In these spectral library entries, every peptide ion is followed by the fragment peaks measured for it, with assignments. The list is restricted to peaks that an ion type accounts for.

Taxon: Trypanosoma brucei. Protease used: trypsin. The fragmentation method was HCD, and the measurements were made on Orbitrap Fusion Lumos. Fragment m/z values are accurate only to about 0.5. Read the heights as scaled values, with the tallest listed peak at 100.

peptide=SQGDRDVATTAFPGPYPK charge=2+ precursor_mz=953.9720
(226.2 17.6%) y2-H2O
(244.2 77.1%) y2
(273.2 17.9%) b3
(504.3 19.1%) y4
(658.4 80.3%) y6
(760.7 15.9%) y14²⁺
(805.5 15.9%) y7
(1013.6 14.6%) b10-H2O
(1074.6 12.8%) a11
(1102.6 28.9%) b11
(1103.6 12.4%) b11 isotope
(1249.7 100.0%) b12
(1250.7 41.3%) b12 isotope
(1375.7 12.5%) a14
(1403.8 48.9%) b14
(1404.7 30.5%) b14 isotope
(1482.8 14.4%) b15-H2O
(1663.9 27.6%) b16
(1664.8 19.1%) b16 isotope
Posterior probability: 98%

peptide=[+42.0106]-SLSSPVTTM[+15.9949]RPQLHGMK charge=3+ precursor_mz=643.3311
(225.4 100.0%) b2-H2O
(243.3 24.7%) b2
(278.3 15.1%) y2
(312.4 89.3%) b3-H2O
(330.4 14.6%) b3
(335.4 58.4%) y3
(399.4 23.2%) b4-H2O or b8-H2O²⁺
(472.4 31.0%) y4
(473.4 10.4%) y4 isotope
(505.1 31.4%) y13³⁺
(557.7 13.1%) y9²⁺
(585.6 24.9%) y5
(607.9 19.7%) y10²⁺
(658.7 59.7%) y11²⁺
(756.5 62.6%) y13²⁺
(800.3 41.4%) y14²⁺
(810.5 24.9%) y7
(834.7 11.1%) y15-H2O²⁺
(843.8 49.9%) y15²⁺
(1113.7 14.5%) y9
(1114.7 11.5%) y9 isotope
Posterior probability: 99%